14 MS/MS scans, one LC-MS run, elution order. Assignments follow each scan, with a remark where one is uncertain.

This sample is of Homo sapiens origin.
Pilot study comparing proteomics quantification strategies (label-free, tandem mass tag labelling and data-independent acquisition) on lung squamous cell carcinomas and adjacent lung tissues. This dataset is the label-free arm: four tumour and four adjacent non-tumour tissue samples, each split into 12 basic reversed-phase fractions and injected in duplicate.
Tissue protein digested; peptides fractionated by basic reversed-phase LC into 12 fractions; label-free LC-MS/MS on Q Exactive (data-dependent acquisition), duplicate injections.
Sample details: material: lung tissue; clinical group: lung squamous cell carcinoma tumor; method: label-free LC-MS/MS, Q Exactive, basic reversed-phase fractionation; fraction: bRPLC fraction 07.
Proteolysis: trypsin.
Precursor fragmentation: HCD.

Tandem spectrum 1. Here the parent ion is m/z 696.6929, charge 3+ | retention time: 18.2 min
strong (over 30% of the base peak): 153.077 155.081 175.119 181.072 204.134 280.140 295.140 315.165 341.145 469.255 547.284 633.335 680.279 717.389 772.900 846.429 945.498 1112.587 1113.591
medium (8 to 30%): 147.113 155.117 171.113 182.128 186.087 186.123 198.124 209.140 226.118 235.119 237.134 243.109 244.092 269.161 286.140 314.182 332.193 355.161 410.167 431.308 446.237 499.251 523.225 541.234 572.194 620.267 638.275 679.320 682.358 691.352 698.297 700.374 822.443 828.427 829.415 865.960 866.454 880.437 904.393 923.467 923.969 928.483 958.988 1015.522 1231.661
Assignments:
| m/z | ion |
|---|---|
| 147.113 | y1 |
| 186.123 | y2-H2O |
| 204.134 | y2 |
| 226.118 | b2-NH3 |
| 286.140 | int(VEG) |
| 314.182 | y3-H2O |
| 315.165 | y3-NH3 |
| 332.193 | y3 |
| 341.145 | b3-NH3 |
| 446.237 | y4 |
| 547.284 | y5 |
| 717.389 | y7 |
| 772.900 | y15²⁺ |
| 822.443 | y16²⁺ |
| 828.427 | y8-H2O |
| 829.415 | y8-NH3 |
| 846.429 | y8 |
| 865.960 | y17²⁺ |
| 923.467 | y18²⁺ |
| 923.969 | y18²⁺ iso1 |
| 928.483 | y9-NH3 |
| 945.498 | y9 |
| 958.988 | y19²⁺ |
| 1231.661 | y12 |
Interpretation: (+43.01)-KADSVANQGTKVEGITNQGK (prob. 0.99)

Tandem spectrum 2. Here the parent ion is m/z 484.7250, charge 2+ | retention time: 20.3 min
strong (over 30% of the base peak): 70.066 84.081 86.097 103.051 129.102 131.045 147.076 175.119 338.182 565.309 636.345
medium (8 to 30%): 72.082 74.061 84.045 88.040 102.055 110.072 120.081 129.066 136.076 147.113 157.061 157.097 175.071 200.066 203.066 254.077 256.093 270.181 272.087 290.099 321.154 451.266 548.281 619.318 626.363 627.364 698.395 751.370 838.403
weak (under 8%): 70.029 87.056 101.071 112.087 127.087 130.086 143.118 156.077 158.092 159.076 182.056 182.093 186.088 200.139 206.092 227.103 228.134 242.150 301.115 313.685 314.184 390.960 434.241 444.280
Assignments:
| m/z | ion |
|---|---|
| 86.097 | immonium L/I |
| 87.056 | immonium N |
| 88.040 | immonium D |
| 103.051 | a1 |
| 112.087 | immonium R-NH3 |
| 131.045 | b1 |
| 136.076 | immonium Y |
| 158.092 | y1-NH3 |
| 175.071 | int(SD-CO) |
| 175.119 | y1 |
| 186.088 | int(AN) |
| 200.066 | b2-H2O |
| 200.139 | int(NL-CO) |
| 203.066 | int(SD) |
| 228.134 | int(NL) |
| 301.115 | int(DAN) |
| 321.154 | y2-NH3 |
| 338.182 | y2 |
| 434.241 | y3-NH3 |
| 451.266 | y3 |
| 548.281 | y4-NH3 |
| 565.309 | y4 |
| 619.318 | y5-NH3 |
| 636.345 | y5 |
| 751.370 | y6 |
| 838.403 | y7 |
Interpretation: (+43.01)-SSDANLYR (prob. 0.99)

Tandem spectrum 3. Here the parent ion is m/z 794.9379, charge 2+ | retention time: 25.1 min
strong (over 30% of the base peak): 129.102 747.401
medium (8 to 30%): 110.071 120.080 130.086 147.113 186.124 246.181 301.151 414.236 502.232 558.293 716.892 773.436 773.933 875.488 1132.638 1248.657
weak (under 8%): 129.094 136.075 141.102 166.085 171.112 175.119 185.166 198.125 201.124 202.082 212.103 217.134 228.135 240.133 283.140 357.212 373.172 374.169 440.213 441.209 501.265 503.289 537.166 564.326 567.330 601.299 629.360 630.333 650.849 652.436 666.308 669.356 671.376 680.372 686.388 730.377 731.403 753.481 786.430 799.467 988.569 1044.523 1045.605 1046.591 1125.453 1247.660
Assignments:
| m/z | ion |
|---|---|
| 120.080 | immonium F |
| 129.102 | a1 |
| 130.086 | y1-NH3 |
| 147.113 | y1 |
| 171.112 | int(GL) |
| 186.124 | a2 |
| 228.135 | int(QV) |
| 246.181 | y2 |
| 301.151 | int(GKD) |
| 357.212 | y3-NH3 |
| 373.172 | int(DSGL) |
| 374.169 | int(PFE) |
| 440.213 | b4-NH3 |
| 502.232 | int(PFEQ) |
| 503.289 | y4 |
| 601.299 | b6 |
| 716.892 | y13²⁺ |
| 730.377 | y6-NH3 |
| 747.401 | y6 |
| 786.430 | precursor-NH3²⁺ |
| 875.488 | y7 |
| 988.569 | y8 |
| 1045.605 | y9 |
| 1132.638 | y10 |
| 1247.660 | y11 |
Interpretation: (+43.01)-LGKDSGLKPFEQVK (prob. 0.99)

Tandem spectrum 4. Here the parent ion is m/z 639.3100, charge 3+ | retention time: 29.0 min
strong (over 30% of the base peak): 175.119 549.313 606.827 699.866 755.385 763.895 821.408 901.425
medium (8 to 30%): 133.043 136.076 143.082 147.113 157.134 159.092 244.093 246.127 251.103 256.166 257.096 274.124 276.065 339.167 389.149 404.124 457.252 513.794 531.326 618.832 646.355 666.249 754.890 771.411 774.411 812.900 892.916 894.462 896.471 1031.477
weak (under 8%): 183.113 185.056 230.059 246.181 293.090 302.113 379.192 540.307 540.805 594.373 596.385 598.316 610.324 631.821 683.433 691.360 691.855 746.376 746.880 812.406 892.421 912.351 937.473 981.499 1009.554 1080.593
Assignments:
| m/z | ion |
|---|---|
| 133.043 | immonium C(cam) |
| 159.092 | immonium W |
| 175.119 | y1 |
| 244.093 | int(DQ) |
| 246.127 | a2 |
| 274.124 | b2 |
| 276.065 | int(C(+57.02)D) |
| 302.113 | int(WD) |
| 389.149 | b3 |
| 404.124 | int(C(+57.02)DQ) |
| 457.252 | y8²⁺ |
| 513.794 | y9²⁺ |
| 540.307 | y10-H2O²⁺ |
| 540.805 | y10-H2O²⁺ iso1 |
| 549.313 | y10²⁺ |
| 598.316 | y11-NH3²⁺ |
| 606.827 | y11²⁺ |
| 699.866 | y12²⁺ |
| 754.890 | y13-H2O²⁺ |
| 755.385 | y13-NH3²⁺ |
| 763.895 | y13²⁺ |
| 812.406 | y14-H2O²⁺ |
| 812.900 | y14-NH3²⁺ |
| 821.408 | y14²⁺ |
| 892.421 | y15-H2O²⁺ |
| 892.916 | y15-NH3²⁺ |
| 896.471 | y8-NH3 |
| 901.425 | y15²⁺ |
| 1009.554 | y9-NH3 |
| 1080.593 | y10-NH3 |
Interpretation: IC(+57.02)DQWDALGSLTHSRR selected as M+1 (prob. 0.90)

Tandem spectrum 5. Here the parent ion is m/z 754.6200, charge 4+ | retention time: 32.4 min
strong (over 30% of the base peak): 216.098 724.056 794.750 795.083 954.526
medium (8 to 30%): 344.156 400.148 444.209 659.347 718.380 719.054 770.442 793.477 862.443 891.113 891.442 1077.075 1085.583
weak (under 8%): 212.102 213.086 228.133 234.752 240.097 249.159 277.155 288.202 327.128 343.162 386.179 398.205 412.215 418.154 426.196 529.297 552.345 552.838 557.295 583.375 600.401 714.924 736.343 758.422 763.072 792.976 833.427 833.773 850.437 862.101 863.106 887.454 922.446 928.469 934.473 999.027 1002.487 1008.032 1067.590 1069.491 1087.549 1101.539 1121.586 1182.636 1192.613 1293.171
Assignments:
| m/z | ion |
|---|---|
| 216.098 | b2 |
| 327.128 | b3-NH3 |
| 344.156 | b3 |
| 552.345 | y10²⁺ |
| 583.375 | y5-NH3 |
| 600.401 | y5 |
| 659.347 | int(PVEGYL) |
| 714.924 | y13²⁺ |
| 792.976 | y14²⁺ |
| 795.083 | y21³⁺ |
| 833.427 | y22³⁺ |
| 862.443 | y23³⁺ |
| 891.442 | y24³⁺ |
| 1077.075 | y19-H2O²⁺ |
| 1293.171 | y23²⁺ |
Interpretation: SQQSSDPDPN(+0.98)C(+57.02)VDRPVEGYLAVAVVRR (prob. 0.55); or SQQ(+0.98)SSDPDPNC(+57.02)VDRPVEGYLAVAVVRR (prob. 0.30); or SQQSSDPDPNC(+57.02)VDRPVEGYLAVAVVRR selected as M+1 (prob. 0.05)

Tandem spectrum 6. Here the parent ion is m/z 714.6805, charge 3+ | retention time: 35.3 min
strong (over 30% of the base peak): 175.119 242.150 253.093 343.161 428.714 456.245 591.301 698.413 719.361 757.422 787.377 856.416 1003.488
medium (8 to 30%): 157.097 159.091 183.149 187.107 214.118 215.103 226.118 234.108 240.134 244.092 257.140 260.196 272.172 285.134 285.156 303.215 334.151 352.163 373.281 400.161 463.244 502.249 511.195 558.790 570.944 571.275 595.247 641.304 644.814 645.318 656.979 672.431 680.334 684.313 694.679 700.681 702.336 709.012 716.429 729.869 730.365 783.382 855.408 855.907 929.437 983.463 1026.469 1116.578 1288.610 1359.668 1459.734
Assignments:
| m/z | ion |
|---|---|
| 157.097 | b1 |
| 175.119 | y1 |
| 187.107 | int(DV-CO) |
| 215.103 | int(DV) |
| 244.092 | int(AGD) |
| 253.093 | int(HD) |
| 257.140 | int(FH-CO) |
| 285.134 | int(FH) |
| 285.156 | b2 |
| 303.215 | y2 |
| 334.151 | b5-NH3²⁺ |
| 343.161 | int(DVAG) |
| 352.163 | int(HDV) |
| 400.161 | int(FHD) |
| 428.714 | y6²⁺ |
| 463.244 | y3 |
| 502.249 | y7²⁺ |
| 558.790 | y8²⁺ |
| 570.944 | y14³⁺ |
| 571.275 | y14³⁺ iso1 |
| 591.301 | y4 |
| 644.814 | y10²⁺ |
| 645.318 | y10²⁺ iso1 |
| 680.334 | y11²⁺ |
| 684.313 | b5 |
| 702.336 | y5-NH3 |
| 709.012 | precursor-NH3³⁺ |
| 719.361 | y5 |
| 729.869 | y12²⁺ |
| 730.365 | y12²⁺ iso1 |
| 783.382 | b6 |
| 787.377 | y13²⁺ |
| 855.907 | y14²⁺ |
| 856.416 | y6 |
| 929.437 | y15²⁺ |
| 1003.488 | y7 |
| 1026.469 | b9 |
| 1116.578 | y8 |
| 1288.610 | y10 |
| 1359.668 | y11 |
Interpretation: (+43.01)-LQFHDVAGDIFHQQC(+57.02)KR (prob. 0.99)

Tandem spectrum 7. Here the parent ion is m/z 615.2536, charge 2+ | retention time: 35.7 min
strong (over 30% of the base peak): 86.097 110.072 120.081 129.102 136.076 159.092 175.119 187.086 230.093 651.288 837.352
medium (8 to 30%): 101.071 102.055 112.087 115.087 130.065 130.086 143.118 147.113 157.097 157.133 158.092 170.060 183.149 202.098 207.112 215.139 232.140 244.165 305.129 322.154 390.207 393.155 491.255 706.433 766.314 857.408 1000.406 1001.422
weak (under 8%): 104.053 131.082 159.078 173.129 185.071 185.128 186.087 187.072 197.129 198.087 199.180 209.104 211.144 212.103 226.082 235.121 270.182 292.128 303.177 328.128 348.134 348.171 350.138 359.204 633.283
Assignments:
| m/z | ion |
|---|---|
| 112.087 | immonium R-NH3 |
| 136.076 | immonium Y |
| 158.092 | y1-NH3 |
| 159.092 | immonium W |
| 175.119 | y1 |
| 187.072 | int(AD) |
| 202.098 | a1 |
| 230.093 | b1 |
| 232.140 | y2 |
| 303.177 | y3 |
| 390.207 | y4 |
| 393.155 | b2 |
| 491.255 | y5 |
| 633.283 | y6-H2O |
| 651.288 | y6 |
| 766.314 | y7 |
| 837.352 | y8 |
| 1000.406 | y9 |
Interpretation: (+43.01)-WYADC(+57.02)TSAGR (prob. 0.99)

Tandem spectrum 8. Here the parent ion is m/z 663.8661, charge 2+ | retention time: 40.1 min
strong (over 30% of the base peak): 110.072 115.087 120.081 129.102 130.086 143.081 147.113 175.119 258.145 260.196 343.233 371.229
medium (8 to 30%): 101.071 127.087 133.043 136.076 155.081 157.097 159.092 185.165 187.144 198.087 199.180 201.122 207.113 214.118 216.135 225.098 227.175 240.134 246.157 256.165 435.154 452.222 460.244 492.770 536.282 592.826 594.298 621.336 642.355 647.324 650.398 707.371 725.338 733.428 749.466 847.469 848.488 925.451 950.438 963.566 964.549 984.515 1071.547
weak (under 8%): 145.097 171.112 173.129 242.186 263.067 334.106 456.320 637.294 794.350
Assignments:
| m/z | ion |
|---|---|
| 110.072 | immonium H |
| 115.087 | a1 |
| 129.102 | y1-H2O |
| 130.086 | y1-NH3 |
| 133.043 | immonium C(cam) |
| 143.081 | b1 |
| 147.113 | y1 |
| 242.186 | y2-H2O |
| 256.165 | b2 |
| 260.196 | y2 |
| 452.222 | int(LSHN) |
| 492.770 | y8²⁺ |
| 536.282 | y9²⁺ |
| 592.826 | y10²⁺ |
| 594.298 | b5 |
| 733.428 | y6 |
| 847.469 | y7 |
Interpretation: (+43.01)-VLSHNLC(+57.02)TVLK (prob. 0.99)

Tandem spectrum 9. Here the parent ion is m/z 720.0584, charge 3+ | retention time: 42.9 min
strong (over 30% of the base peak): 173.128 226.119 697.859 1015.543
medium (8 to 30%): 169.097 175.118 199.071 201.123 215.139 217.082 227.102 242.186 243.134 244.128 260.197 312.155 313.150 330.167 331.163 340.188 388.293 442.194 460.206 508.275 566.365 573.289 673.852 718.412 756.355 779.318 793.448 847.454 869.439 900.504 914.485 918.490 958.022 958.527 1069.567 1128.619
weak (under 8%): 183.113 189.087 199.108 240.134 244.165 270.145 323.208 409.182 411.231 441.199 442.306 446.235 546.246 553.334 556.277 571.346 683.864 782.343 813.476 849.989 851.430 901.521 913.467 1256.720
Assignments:
| m/z | ion |
|---|---|
| 226.119 | b2-H2O |
| 242.186 | y2-H2O |
| 244.128 | b2 |
| 260.197 | y2 |
| 312.155 | int(LSE-H2O) |
| 313.150 | b3-H2O |
| 330.167 | int(LSE) |
| 331.163 | b3 |
| 388.293 | y3 |
| 442.194 | b4-H2O |
| 442.306 | int(SLKL) |
| 460.206 | b4 |
| 508.275 | y9²⁺ |
| 573.289 | b5 |
| 718.412 | y6 |
| 793.448 | y14²⁺ |
| 847.454 | y7 |
| 849.989 | y15²⁺ |
| 918.490 | y8 |
| 958.022 | y17²⁺ |
| 958.527 | y17²⁺ iso1 |
| 1015.543 | y9 |
| 1128.619 | y10 |
| 1256.720 | y11 |
Interpretation: (+43.01)-SLSELESLKLPAESNEKIK (prob. 0.99)

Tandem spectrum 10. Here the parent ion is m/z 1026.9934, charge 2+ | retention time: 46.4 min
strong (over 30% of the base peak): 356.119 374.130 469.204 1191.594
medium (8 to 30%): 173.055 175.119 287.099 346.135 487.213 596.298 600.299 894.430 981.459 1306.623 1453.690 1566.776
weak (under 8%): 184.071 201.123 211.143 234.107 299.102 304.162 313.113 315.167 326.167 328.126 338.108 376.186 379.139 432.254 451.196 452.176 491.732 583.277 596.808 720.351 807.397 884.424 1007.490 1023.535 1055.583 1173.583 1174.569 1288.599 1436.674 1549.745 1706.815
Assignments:
| m/z | ion |
|---|---|
| 173.055 | b1 |
| 175.119 | y1 |
| 201.123 | int(SL) |
| 211.143 | int(PL) |
| 287.099 | b2 |
| 304.162 | y2 |
| 315.167 | int(NSL) |
| 346.135 | a3 |
| 356.119 | b3-H2O |
| 374.130 | b3 |
| 376.186 | int(LFD) |
| 432.254 | y3 |
| 469.204 | b4-H2O |
| 487.213 | b4 |
| 583.277 | b5-NH3 |
| 596.298 | y11²⁺ |
| 600.299 | b5 |
| 807.397 | y7 |
| 894.430 | y8 |
| 981.459 | y9 |
| 1173.583 | y11-H2O |
| 1174.569 | y11-NH3 |
| 1191.594 | y11 |
| 1288.599 | y12-H2O |
| 1306.623 | y12 |
| 1436.674 | y13-NH3 |
| 1453.690 | y13 |
| 1549.745 | y14-NH3 |
| 1566.776 | y14 |
Interpretation: (+43.01)-ENSLLFDPLSSSSSNKER (prob. 0.99)

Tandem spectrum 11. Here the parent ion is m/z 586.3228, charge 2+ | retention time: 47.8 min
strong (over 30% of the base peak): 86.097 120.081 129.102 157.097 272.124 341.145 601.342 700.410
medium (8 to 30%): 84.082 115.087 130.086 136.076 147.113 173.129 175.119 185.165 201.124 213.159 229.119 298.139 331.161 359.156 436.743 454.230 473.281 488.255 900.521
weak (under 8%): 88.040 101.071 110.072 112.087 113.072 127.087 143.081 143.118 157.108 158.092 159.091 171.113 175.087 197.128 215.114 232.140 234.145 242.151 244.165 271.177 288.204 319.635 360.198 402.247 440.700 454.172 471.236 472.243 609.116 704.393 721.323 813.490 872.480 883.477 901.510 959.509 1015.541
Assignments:
| m/z | ion |
|---|---|
| 86.097 | immonium L/I |
| 88.040 | immonium D |
| 101.071 | immonium Q |
| 112.087 | immonium R-NH3 |
| 129.102 | a1 |
| 157.097 | b1 |
| 157.108 | y1-H2O |
| 158.092 | y1-NH3 |
| 173.129 | int(SI-CO) |
| 175.119 | y1 |
| 185.165 | int(IV-CO) |
| 201.124 | int(SI) |
| 213.159 | int(IV) |
| 215.114 | y2-NH3 |
| 232.140 | y2 |
| 242.151 | int(IQ) |
| 272.124 | b2 |
| 331.161 | a3 |
| 341.145 | b3-H2O |
| 359.156 | b3 |
| 360.198 | y3 |
| 454.230 | b4-H2O |
| 472.243 | b4 |
| 488.255 | y4 |
| 601.342 | y5 |
| 700.410 | y6 |
| 813.490 | y7 |
| 900.521 | y8 |
Interpretation: (+43.01)-LDSIVIQQGR (prob. 0.99)

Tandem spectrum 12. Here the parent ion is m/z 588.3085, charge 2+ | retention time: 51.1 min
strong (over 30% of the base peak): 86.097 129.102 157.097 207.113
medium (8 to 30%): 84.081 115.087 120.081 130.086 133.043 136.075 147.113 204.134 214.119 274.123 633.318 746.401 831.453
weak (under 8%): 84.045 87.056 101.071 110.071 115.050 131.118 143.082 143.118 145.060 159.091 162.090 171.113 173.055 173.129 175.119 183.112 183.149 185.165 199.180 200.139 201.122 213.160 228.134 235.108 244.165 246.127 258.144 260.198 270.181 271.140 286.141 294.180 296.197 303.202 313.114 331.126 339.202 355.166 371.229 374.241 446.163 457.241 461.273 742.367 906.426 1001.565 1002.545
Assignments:
| m/z | ion |
|---|---|
| 84.081 | immonium K-NH3 |
| 86.097 | immonium L/I |
| 129.102 | a1 |
| 130.086 | y1-NH3 |
| 133.043 | immonium C(cam) |
| 143.118 | int(LG-CO) |
| 145.060 | int(GD-CO) |
| 147.113 | y1 |
| 157.097 | b1 |
| 171.113 | int(LG) |
| 173.055 | int(GD) |
| 204.134 | y2 |
| 228.134 | int(AVG) |
| 246.127 | int(IC(+57.02)-CO) |
| 258.144 | int(SAV) |
| 270.181 | b2 |
| 274.123 | int(IC(+57.02)) |
| 286.141 | int(LGD) |
| 303.202 | y3 |
| 331.126 | int(GDSA) |
| 374.241 | y4 |
| 461.273 | y5 |
| 633.318 | y7 |
| 746.401 | y8 |
| 906.426 | y9 |
Interpretation: (+43.01)-IIC(+57.02)LGDSAVGK (prob. 0.99)

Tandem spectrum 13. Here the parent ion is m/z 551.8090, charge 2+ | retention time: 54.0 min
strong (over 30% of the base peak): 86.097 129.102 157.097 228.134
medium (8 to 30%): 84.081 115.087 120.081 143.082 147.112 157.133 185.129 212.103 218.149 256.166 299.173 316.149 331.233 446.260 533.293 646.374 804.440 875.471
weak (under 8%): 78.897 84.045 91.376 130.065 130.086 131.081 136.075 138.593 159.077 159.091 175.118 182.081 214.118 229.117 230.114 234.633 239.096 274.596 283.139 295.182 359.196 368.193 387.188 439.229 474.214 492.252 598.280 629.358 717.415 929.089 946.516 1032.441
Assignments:
| m/z | ion |
|---|---|
| 84.081 | immonium K-NH3 |
| 86.097 | immonium L/I |
| 115.087 | int(AA-CO) |
| 129.102 | a1 |
| 130.086 | y1-NH3 |
| 131.081 | int(AS-CO) |
| 143.082 | int(AA) |
| 147.112 | y1 |
| 157.097 | b1 |
| 157.133 | int(AL-CO) |
| 159.077 | int(AS) |
| 185.129 | int(AL) |
| 212.103 | int(AAS-H2O) |
| 218.149 | y2 |
| 228.134 | b2 |
| 229.117 | int(DI) |
| 230.114 | int(AAS) |
| 299.173 | b3 |
| 316.149 | int(LSD) |
| 331.233 | y3 |
| 368.193 | b4-H2O |
| 387.188 | int(ALSD) |
| 439.229 | b5-H2O |
| 446.260 | y4 |
| 533.293 | y5 |
| 646.374 | y6 |
| 717.415 | y7 |
| 804.440 | y8 |
| 875.471 | y9 |
| 946.516 | y10 |
Interpretation: (+43.01)-IAASALSDIAK (prob. 0.99)

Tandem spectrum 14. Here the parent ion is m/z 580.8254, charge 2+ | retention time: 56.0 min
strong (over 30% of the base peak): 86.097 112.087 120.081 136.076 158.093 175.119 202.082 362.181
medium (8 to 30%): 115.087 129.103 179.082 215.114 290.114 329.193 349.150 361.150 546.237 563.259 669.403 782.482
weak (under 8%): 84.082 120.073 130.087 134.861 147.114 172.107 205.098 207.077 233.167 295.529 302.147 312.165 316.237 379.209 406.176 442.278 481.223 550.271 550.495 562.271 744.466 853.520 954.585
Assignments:
| m/z | ion |
|---|---|
| 86.097 | immonium L/I |
| 112.087 | immonium R-NH3 |
| 136.076 | immonium Y |
| 158.093 | y1-NH3 |
| 175.119 | y1 |
| 179.082 | a1 |
| 207.077 | b1 |
| 290.114 | b2-H2O |
| 312.165 | y3-NH3 |
| 329.193 | y3 |
| 361.150 | b3-H2O |
| 442.278 | y4 |
| 669.403 | y6 |
| 782.482 | y7 |
| 853.520 | y8 |
| 954.585 | y9 |
Interpretation: (+43.01)-YTALNLIGPR (prob. 0.99)